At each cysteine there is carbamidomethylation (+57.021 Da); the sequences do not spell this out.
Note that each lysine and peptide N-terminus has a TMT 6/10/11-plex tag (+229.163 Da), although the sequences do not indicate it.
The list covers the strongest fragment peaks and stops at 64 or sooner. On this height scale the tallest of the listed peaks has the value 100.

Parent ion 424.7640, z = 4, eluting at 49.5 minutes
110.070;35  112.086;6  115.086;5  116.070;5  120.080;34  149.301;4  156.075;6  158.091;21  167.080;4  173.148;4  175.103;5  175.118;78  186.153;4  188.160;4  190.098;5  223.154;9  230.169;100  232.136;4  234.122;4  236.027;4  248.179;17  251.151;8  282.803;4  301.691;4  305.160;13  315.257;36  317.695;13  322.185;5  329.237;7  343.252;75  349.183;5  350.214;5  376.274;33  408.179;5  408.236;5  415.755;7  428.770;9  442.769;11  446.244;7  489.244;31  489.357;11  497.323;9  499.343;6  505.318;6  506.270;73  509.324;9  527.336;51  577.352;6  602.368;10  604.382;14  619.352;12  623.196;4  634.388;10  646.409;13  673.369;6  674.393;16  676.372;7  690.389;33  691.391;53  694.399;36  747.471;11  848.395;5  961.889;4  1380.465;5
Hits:
1. VPAHLHLPPEK | 90%
Chemical formula: C74[13C]8H132N18[15N]2O18
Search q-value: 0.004
Neutral mass: 1695.027 Da
Order not shown by the fragments: P2-A3
Annotation:
- imm H, 110.070
- intact tag, 230.169
- y_3(2+), 301.691
- b_4(2+), 317.695
- b_1, 329.237
- y_4(2+), 350.214
- y_1, 376.274
- b_6(2+), 442.769
- b_3, 497.323
- y_2, 505.318
- y_3, 602.368
- b_4, 634.388
- b_5, 747.471

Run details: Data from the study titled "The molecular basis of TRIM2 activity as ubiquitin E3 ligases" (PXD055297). Species listed for the study: Homo sapiens and Mus musculus. The study identifies ubiquitination substrates of the E3 ligase TRIM2 with ubiquitin-specific proximity labelling and TMT proteomics in transfected HEK293-T cells, maps TMEM106B ubiquitination sites and interactors, and profiles the full proteome of wild type versus TRIM2/TRIM3 double knockout mouse stem cell-derived neurons. Conditions of this sample: method: TMT isobaric labelling, high pH reversed-phase fractionation, nanoLC-MS/MS DDA; fraction: fraction 3. The proteins were cleaved with trypsin. Fragmentation was carried out by HCD.